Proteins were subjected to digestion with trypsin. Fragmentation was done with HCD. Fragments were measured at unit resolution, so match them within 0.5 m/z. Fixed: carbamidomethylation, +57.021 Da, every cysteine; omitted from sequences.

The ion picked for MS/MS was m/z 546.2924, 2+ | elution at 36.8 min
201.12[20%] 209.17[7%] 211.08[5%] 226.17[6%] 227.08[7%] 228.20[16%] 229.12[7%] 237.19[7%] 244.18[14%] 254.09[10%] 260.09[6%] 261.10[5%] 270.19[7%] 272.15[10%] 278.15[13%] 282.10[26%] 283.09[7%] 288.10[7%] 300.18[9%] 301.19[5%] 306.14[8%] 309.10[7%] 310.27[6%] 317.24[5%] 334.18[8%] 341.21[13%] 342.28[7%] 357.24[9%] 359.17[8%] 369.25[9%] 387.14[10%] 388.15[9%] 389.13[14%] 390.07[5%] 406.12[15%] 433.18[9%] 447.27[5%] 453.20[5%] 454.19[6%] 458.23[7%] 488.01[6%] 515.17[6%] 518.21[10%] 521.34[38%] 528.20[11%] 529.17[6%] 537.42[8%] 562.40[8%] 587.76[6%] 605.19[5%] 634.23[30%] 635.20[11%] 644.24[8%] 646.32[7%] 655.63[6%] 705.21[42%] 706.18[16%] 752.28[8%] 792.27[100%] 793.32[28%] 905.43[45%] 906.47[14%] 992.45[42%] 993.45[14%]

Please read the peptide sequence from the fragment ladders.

Precursor (2+) at m/z 546.2924: neutral mass 1090.570 Da.

y-ion series, C-terminus onward, starting at 19.018 (water plus a proton):
y2 278.15: +259.13 = a gap, perhaps C(+57.02) + V, or K/Q + M
y3 406.12: +127.97 = K/Q
y4 521.34: +115.22 = D
y5 634.23: +112.89 = L/I
y6 705.21: +70.98 = A
y7 792.27: +87.06 = S
y8 905.43: +113.16 = L/I
y9 992.45: +87.02 = S
Remaining mass between the last y ion and MH+: 99.13 = V

For the b series, read from the N-terminus and start from a proton (1.007):
b ion 300.18: +299.17 = a gap, perhaps L/I + W
b ion 387.14: +86.96 = S
b ion 458.23: +71.09 = A

Sequence with mass gaps: VSLSALD(K/Q){259.13}. L = Leu or Ile.

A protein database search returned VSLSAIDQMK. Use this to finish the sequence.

259.13 Da is MK, whose residues add up to 259.135.
Peptide mass: 1090.569 Da (calculated).

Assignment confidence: 0.99
Identified fragments:
y2-18: 260.09
a3: 272.15
y2: 278.15
b3-18: 282.10
b3: 300.18
a4: 359.17
b4-18: 369.25
b4: 387.14
y3-17: 389.13
y3-17+i: 390.07
y3: 406.12
y8(2+): 453.20
b5: 458.23
y4: 521.34
p-18(2+): 537.42
y5: 634.23
y5+i: 635.20
y6: 705.21
y6+i: 706.18
y7: 792.27
y7+i: 793.32
y8: 905.43
y8+i: 906.47
y9: 992.45
y9+i: 993.45